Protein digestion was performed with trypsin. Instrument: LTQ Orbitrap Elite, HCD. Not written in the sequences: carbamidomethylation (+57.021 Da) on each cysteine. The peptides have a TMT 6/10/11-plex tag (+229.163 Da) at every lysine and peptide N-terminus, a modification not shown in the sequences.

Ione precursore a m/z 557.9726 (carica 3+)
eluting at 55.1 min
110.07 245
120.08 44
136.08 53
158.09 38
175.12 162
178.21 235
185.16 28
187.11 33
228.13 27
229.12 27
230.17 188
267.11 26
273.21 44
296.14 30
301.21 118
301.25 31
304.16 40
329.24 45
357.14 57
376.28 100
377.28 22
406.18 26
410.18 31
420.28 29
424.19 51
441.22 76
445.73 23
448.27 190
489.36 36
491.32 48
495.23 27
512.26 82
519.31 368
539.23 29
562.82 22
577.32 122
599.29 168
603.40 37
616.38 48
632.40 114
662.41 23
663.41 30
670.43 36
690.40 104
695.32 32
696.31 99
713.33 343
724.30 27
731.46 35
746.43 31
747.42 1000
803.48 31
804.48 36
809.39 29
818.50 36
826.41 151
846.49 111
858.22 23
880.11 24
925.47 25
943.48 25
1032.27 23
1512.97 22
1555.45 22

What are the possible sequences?
#1 AFALDVINSAHER (prob. 0.99)

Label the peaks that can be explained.
imm. H (110.07), imm. F (120.08), y1-NH3 (158.09), y1 (175.12), internal IN (228.13), internal LD (229.12), tag ion (230.17), internal HE (267.11), a1 (273.21), internal SAH (296.14), b1 (301.21), y2 (304.16), a2 (420.28), y3-NH3 (424.19), y3 (441.22), b2 (448.27), a3 (491.32), y4-NH3 (495.23), y4 (512.26), b3 (519.31), y5 (599.29), b4 (632.40), y6-H2O (695.32), y6-NH3 (696.31), y6 (713.33), b5 (747.42), y7-NH3 (809.39), a6 (818.50), y7 (826.41), b6 (846.49), y8 (925.47)

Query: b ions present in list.
b1, b2, b3, b4, b5 and b6.

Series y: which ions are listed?
y1, y2, y3, y4, y5, y6, y7 and y8.